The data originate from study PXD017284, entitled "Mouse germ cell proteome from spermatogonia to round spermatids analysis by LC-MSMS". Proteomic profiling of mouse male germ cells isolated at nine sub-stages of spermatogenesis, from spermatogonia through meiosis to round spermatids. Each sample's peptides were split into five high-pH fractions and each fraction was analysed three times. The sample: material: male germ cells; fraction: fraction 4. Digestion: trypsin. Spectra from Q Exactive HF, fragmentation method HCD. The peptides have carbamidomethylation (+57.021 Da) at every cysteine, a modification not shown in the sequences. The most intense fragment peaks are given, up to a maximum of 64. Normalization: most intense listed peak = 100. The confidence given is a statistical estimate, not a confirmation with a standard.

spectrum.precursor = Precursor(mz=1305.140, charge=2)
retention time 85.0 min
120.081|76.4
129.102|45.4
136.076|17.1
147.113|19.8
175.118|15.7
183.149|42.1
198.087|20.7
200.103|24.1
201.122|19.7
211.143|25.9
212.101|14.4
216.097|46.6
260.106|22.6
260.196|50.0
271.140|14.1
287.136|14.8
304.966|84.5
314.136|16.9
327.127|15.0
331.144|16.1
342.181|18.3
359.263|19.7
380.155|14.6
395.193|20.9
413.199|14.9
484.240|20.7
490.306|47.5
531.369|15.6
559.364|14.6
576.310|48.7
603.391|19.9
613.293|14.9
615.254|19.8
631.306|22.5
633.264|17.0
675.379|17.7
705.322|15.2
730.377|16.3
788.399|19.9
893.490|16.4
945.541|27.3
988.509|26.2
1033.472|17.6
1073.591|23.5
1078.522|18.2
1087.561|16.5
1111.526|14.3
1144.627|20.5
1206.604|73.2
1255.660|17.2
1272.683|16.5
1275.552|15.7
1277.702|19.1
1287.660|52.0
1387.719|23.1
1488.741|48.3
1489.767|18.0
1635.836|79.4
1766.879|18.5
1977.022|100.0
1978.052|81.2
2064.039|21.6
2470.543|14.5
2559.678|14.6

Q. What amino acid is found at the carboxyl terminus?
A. K = lysine.

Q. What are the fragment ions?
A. 147.113 [y1], 260.196 [y2], 359.263 [y3], 490.306 [y4], 603.391 [y5], 945.541 [y8], 1073.591 [y9], 1144.627 [y10], 1272.683 [y11], 1387.719 [y12], 1635.836 [y14], 1766.879 [y15], 1977.022 [y17], 2064.039 [y18], 216.097 [b3], 633.264 [b7], 129.102 [y1-H2O], 1255.660 [y11-NH3], 198.087 [b3-H2O], 615.254 [b7-H2O], 287.136 [internal QAS], 331.144 [internal AMQ], 342.181 [internal PLM], 705.322 [internal PLMFTD], 120.081 [imm. F]

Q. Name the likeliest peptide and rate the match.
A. GSAMQASPLMFTDQAQQDVIMVLK
Confidence: very high, 99%
Could also be: none in contention

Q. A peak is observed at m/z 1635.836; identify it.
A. That peak, m/z 1635.836, is y14: the last 14 residues (FTDQAQQDVIMVLK), charge 1+.